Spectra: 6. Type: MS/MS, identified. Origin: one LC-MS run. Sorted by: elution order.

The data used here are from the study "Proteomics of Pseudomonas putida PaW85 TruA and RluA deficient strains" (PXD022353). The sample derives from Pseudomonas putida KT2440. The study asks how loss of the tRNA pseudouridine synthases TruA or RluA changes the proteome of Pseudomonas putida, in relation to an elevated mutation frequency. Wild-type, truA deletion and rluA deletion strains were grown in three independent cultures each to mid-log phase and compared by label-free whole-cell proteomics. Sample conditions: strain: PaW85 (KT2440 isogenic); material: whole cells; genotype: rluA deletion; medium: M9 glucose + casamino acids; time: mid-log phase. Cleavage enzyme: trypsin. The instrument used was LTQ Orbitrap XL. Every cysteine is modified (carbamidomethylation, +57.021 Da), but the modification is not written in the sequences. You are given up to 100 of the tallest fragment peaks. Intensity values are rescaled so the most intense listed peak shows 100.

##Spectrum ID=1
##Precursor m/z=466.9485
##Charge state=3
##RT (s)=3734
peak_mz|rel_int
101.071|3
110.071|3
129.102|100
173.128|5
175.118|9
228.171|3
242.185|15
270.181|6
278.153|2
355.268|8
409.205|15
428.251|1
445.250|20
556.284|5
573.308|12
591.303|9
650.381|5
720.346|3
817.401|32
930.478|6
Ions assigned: y6 = 591.303 | y7 +E = 720.346 | y8 +P = 817.401 | y8 2+ = 409.205 | y9 +I = 930.478 | y12 2+ +KLK = 650.381 | b2 +VK = 228.171 | y1-H2O = 129.102 | y6-H2O = 573.308 | internal-LKI = 355.268 | imm(Q) = 101.071
Leading candidate: VKLKIPEGTQTGK
Confidence: 0.99

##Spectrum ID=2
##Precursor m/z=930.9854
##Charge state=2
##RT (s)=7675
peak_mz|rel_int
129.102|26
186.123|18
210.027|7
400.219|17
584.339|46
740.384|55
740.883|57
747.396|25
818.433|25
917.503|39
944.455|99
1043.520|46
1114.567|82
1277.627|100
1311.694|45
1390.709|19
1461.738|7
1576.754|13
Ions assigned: y9 = 944.455 | y10 +V = 1043.520 | y11 +A = 1114.567 | y12 +Y = 1277.627 | y13 +L = 1390.709 | y14 +A = 1461.738 | y15 +D = 1576.754 | b2 +GK = 186.123 | b4 +VD = 400.219 | b6 +AL = 584.339 | b7 +Y = 747.396 | b8 +A = 818.433 | b9 +V = 917.503 | y1-H2O = 129.102
Leading candidate: GKVDALYAVGSNMTHAVK
Confidence: 0.90

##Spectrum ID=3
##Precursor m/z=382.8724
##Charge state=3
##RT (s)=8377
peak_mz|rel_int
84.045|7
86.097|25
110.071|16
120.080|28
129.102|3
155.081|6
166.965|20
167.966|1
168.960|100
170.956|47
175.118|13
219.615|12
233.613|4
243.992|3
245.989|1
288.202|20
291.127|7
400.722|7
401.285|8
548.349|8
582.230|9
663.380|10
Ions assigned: y1 +R = 175.118 | y2 +L = 288.202 | y3 +L = 401.285 | y4 +F = 548.349 | y5 +D = 663.380 | y6 2+ +H = 400.722 | b4-H2O 2+ = 233.613 | b5-NH3 = 582.230 | b5-H2O 2+ = 291.127 | imm(Q-NH3) = 84.045 | imm(L/I) = 86.097 | imm(H) = 110.071 | imm(F) = 120.080
Leading candidate: QAFHDFLLR
Confidence: 0.99

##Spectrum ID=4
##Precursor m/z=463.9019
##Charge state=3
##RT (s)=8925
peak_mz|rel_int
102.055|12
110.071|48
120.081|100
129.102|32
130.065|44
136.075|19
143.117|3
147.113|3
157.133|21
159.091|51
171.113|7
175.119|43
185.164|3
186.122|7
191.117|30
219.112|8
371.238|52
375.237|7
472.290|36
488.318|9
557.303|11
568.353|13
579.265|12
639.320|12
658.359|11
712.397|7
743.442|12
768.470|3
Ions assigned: y1 +R = 175.119 | y3 +PV = 371.238 | y3 2+ = 186.122 | y4 +T = 472.290 | y5 +W = 658.359 | b2 +FA = 219.112 | a2 = 191.117 | internal-GL-CO = 143.117 | internal-GL = 171.113 | imm(F) = 120.081 | imm(W) = 159.091
Leading candidate: FAGGLGNDWTPVR
Confidence: 0.90

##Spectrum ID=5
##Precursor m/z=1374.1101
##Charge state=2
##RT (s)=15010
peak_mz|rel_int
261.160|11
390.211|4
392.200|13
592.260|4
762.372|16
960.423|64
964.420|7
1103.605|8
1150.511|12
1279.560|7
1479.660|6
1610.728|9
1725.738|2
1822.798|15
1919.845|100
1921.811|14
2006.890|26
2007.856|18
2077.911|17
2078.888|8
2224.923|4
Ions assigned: y4 = 390.211 | y8 = 762.372 | y10 +SD = 964.420 | y11 +W = 1150.511 | y12 +E = 1279.560 | y14 +SL = 1479.660 | y15 +M = 1610.728 | y16 +D = 1725.738 | y17 +P = 1822.798 | y18 +P = 1919.845 | y18 2+ = 960.423 | y19 +S = 2006.890 | y20 +A = 2077.911 | b2 +LF = 261.160 | b3 +M = 392.200
Leading candidate: LFMMFASPPDMSLEWSDSGVEGASR
Confidence: 0.99

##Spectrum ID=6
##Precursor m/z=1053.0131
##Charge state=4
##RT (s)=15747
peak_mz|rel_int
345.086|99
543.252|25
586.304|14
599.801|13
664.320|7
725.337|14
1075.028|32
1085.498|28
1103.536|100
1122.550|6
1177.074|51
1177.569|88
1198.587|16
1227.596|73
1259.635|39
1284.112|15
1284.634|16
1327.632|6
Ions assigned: y7 = 725.337 | y12 = 1259.635 | y20 2+ = 1075.028 | y21 2+ +G = 1103.536 | y22 2+ +F = 1177.074 | y23 2+ +T = 1227.596 | b5 = 586.304 | b10 = 1085.498 | b11 +I = 1198.587 | b12 +E = 1327.632 | y22 2+ isotope = 1177.569
Leading candidate: MQLNVNDAQAIEVSELTFGGEFNETLVHQAVVAYMAGGR
Confidence: 0.90